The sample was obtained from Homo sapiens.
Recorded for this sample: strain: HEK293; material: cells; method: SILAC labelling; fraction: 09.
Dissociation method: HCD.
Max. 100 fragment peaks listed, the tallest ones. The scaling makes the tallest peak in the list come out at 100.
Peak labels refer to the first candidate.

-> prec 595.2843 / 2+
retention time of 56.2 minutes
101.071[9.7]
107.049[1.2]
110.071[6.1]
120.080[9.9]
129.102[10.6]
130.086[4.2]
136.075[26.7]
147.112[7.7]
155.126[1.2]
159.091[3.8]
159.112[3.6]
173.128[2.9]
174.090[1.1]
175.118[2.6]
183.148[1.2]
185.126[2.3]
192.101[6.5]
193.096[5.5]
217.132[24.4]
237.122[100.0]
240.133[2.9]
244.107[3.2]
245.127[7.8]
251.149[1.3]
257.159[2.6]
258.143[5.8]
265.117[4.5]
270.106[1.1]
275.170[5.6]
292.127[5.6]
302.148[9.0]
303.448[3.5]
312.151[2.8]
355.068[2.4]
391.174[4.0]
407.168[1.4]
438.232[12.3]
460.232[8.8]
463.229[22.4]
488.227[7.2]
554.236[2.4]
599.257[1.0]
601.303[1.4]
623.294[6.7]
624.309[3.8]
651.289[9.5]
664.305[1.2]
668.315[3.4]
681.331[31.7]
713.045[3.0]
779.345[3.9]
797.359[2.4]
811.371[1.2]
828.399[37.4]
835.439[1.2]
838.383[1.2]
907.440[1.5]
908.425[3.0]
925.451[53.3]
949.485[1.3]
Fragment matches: {"147.112": "y1", "275.170": "y2", "438.232": "y3", "624.309": "y4", "681.331": "y5", "828.399": "y6", "925.451": "y7", "463.229": "y7(2+)", "265.117": "b2", "129.102": "y1-H2O", "130.086": "y1-NH3", "257.159": "y2-H2O", "258.143": "y2-NH3", "664.305": "y5-NH3", "811.371": "y6-NH3", "908.425": "y7-NH3", "237.122": "a2", "217.132": "int PF-CO", "244.107": "int GW", "245.127": "int PF", "292.127": "int YQ", "302.148": "int PFG", "391.174": "int FGW", "407.168": "int GWY", "488.227": "int PFGW", "554.236": "int FGWY", "651.289": "int PFGWY", "779.345": "int PFGWYQ", "101.071": "imm(Q)", "120.080": "imm(F)", "136.075": "imm(Y)", "159.091": "imm(W)"}
Peptide matches: {"TYPFGWYQK": 0.99}
Formula: C60H76N12O14 | Bonds covered: 7 of 8 | Species: Homo sapiens | Order not shown by the fragments: T1-Y2